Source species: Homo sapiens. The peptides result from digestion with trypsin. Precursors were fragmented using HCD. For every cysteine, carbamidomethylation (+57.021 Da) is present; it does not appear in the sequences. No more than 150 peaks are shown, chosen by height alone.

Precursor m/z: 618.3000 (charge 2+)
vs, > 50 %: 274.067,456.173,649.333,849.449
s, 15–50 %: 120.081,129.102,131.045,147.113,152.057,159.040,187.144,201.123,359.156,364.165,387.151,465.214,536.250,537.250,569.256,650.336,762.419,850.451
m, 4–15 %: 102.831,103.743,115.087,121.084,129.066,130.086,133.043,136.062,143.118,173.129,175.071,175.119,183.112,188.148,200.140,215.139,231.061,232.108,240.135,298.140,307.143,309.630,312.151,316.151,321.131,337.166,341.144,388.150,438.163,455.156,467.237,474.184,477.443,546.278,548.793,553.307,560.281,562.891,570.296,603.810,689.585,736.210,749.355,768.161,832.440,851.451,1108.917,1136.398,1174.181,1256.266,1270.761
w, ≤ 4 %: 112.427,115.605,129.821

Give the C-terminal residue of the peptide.
Lysine, written K.

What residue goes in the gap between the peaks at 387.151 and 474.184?
Observed difference: 87.033. Matching residue: serine (S). Residue mass: 87.032.

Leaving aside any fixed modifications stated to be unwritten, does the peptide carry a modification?
Affirmative: carbamylation on the N-terminus.

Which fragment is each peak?
147.113 y1, 307.143 y2, 364.165 y3, 465.214 y4, 536.250 y5, 649.333 y6, 762.419 y7, 849.449 y8, 159.040 b1, 274.067 b2, 387.151 b3, 474.184 b4, 129.102 y1-H2O, 130.086 y1-NH3, 456.173 b4-H2O, 569.256 b5-H2O, 131.045 a1, 359.156 a3, 173.129 internal IS-CO, 183.112 internal IS-H2O, 201.123 internal IS, 298.140 internal DIS-H2O, 316.151 internal DIS, 133.043 C(cam) immonium, 388.150 b3 M+1, 537.250 y5 M+1, 650.336 y6 M+1, 850.451 y8 M+1, 851.451 y8 M+2

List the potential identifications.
{"[Carbamyl]-DDISILATGCK": "very strong, 99%"}

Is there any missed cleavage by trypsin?
Missed cleavages: none.